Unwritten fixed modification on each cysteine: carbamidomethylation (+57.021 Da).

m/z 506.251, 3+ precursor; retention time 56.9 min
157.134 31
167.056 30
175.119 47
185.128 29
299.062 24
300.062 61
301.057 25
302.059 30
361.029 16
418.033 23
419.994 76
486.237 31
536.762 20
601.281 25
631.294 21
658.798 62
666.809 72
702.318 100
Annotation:
- y1, 175.119
- y10++, 631.294
- y11++, 666.809
- b2, 185.128
- a2, 157.134
Sequences that fit: {"LAAAQTQDEEERR": "probable"}
Monoisotopic mass: 1515.7277 Da; Share of listed intensity explained: 28%; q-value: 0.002; Protein's organism: Caenorhabditis elegans; Observed mass: 1515.731 Da

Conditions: Species: Caenorhabditis elegans. Conditions of this sample: material: whole animals, neuronal proteins labelled by TurboID; genotype: pan-neuronal pkc-1(A160E) gain of function; pan-neuronal TurboID; time: young adult; extract: streptavidin-enriched proteins, total peptides. Enzyme used for proteolysis: trypsin. Precursors were fragmented using HCD; instrument: Q Exactive HF.